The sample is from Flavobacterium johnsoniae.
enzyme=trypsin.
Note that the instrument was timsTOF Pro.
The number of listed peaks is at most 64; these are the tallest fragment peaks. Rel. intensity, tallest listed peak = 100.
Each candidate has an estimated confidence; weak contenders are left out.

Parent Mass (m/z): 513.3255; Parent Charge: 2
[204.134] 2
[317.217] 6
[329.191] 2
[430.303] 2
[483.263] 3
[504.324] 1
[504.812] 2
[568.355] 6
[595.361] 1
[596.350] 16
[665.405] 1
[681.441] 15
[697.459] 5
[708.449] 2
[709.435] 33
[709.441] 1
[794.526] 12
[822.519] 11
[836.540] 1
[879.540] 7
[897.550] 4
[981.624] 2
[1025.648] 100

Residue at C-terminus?
The residue is lysine (K).

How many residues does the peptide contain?
Peptide length = 10 residues.

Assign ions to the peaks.
y2 +GK 204.134
y3 +I 317.217
y4 +I 430.303
y7 +PGI 697.459
b3 +TAR 329.191
b5 +PG 483.263
b6 +I 596.350
b7 +I 709.435
b8 +I 822.519
b9 +G 879.540
y8-NH3 836.540
a6 568.355
a7 681.441
a8 794.526
precursor-H2O++ 504.324
precursor-NH3++ 504.812
precursor 1025.648

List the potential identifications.
TARPGIIIGK (near certain, 99%)

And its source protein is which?
Small ribosomal subunit protein uS3 (rpsC, A5FMZ4), residues 69 to 78.